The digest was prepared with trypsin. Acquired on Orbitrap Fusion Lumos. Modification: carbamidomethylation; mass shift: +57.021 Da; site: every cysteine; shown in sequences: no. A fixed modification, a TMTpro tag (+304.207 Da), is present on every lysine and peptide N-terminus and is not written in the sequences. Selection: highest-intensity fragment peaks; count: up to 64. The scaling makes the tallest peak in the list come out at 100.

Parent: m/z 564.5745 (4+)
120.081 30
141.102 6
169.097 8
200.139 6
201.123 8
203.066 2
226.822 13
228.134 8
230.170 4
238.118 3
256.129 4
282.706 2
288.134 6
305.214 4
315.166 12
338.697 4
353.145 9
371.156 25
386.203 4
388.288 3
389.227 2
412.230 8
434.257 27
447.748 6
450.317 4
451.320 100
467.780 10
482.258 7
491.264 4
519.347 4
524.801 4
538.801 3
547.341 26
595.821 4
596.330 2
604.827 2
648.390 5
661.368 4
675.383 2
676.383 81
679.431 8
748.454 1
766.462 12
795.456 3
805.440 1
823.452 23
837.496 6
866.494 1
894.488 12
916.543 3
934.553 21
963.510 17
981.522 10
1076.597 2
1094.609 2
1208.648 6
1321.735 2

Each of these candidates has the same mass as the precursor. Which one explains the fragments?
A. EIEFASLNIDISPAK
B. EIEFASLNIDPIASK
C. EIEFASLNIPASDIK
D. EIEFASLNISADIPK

EIEFASLNIPASDIK, labeled C.

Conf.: high
Peak labels: Imm-F (120.08); int(PA-CO) (141.10); int(PA) (169.10); int(LN-CO) (200.14); int(SL) (201.12); int(SD) (203.07); int(LN) (228.13); int(PAS-H2O) (238.12); int(PAS) (256.13); y2²⁺ (282.71); cleaved tag (305.21); int(SLN) (315.17); int(PASD) (371.16); int(ASLN) (386.20); b1 (434.26); y1 (451.32); y6²⁺ (467.78); a2 (519.35); b2 (547.34); a3 (648.39); b3 (676.38); y3 (679.43); y4-H2O (748.45); y4 (766.46); a4 (795.46); b4-H2O (805.44); b4 (823.45); y5 (837.50); a5 (866.49); b5 (894.49); y6-H2O (916.54); y6 (934.55); b6-H2O (963.51); b6 (981.52); b7-H2O (1076.60); b7 (1094.61); b8 (1208.65); b9 (1321.74)